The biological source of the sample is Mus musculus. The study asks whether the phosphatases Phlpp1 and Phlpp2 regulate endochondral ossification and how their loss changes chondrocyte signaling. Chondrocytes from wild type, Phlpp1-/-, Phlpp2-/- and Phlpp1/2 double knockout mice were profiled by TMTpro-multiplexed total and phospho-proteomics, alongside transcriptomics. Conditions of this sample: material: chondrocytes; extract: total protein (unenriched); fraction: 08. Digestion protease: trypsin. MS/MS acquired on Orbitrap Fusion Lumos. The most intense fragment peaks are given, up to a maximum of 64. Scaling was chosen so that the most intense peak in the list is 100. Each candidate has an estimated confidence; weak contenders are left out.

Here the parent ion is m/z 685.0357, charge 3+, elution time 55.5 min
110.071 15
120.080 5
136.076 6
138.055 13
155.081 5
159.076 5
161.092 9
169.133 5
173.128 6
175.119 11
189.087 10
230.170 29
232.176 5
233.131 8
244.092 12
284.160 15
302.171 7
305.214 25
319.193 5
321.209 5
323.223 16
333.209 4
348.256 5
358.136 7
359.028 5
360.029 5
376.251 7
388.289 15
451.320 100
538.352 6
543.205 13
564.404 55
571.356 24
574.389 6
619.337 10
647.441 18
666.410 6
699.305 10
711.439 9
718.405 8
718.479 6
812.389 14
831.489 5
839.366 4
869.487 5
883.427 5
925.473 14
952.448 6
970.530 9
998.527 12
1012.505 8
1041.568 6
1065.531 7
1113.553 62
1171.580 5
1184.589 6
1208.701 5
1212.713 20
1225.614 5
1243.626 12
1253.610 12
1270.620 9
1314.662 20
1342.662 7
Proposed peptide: TSILRPGGSEDASAM(ox)LK(tmtpro), probability 99%
Modified residues: oxidation on M15 and a TMTpro tag on K17 | Formula: C80[13C]7H150N22[15N]2O30S | Intensity explained: 54% | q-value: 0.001 | Protein: Thimet oligopeptidase (Thop1, Q8C1A5) | Species: Mus musculus
Fragment annotation: int(PG) = 155.081; int(AS) = 159.076; a2 = 161.092; b2 = 189.087; b3-H2O = 284.160; b3 = 302.171; whole tag = 305.214; y1 = 451.320; int(PGGSED) = 543.205; y2 = 564.404; b5 = 571.356; y3-CH4SO = 647.441; y3 = 711.439; y4-CH4SO = 718.479; b9 = 869.487; a10 = 970.530; b10 = 998.527; b11 = 1113.553; b12 = 1184.589; b13-H2O = 1253.610; a14 = 1314.662; b14 = 1342.662